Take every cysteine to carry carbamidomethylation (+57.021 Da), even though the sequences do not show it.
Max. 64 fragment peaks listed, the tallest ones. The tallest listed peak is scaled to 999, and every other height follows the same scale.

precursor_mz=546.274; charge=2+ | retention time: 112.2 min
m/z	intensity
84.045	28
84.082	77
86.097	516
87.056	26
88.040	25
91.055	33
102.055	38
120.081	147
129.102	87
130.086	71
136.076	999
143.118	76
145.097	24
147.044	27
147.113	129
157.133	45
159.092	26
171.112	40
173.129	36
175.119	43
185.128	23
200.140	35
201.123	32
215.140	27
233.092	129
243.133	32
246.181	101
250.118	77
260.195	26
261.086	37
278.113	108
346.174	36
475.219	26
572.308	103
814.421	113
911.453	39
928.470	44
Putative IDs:
* YNLEYYVK (99%)
Theoretical neutral mass: 1090.5335 Da
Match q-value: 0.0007
Source protein: Pyruvate carboxylase (THAPSDRAFT_269908, B8CE42)
Residues the ladder does not order: L3-E4
Assignments:
ion	m/z
imm(Y)	136.076
imm(L/I)	86.097
y1	147.113
b2	278.113
y4	572.308
y2	246.181
y1-H2O	129.102
a2	250.118
imm(K-NH3)	84.082
y1-NH3	130.086
y7	928.470
y7-NH3	911.453
imm(E)	102.055
b2-NH3	261.086
internal LE	243.133
imm(E-H2O)	84.045
internal LE-CO	215.140
imm(N)	87.056

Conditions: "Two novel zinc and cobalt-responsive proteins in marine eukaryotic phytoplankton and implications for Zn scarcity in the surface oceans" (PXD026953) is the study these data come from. Sample details: organism: Thalassiosira pseudonana; strain: CCMP1335; material: whole cells; treatment: zinc added (no cobalt); time: log phase; medium: EDTA-buffered trace metal seawater medium. The proteins had been digested by trypsin. Instrument used: Q Exactive.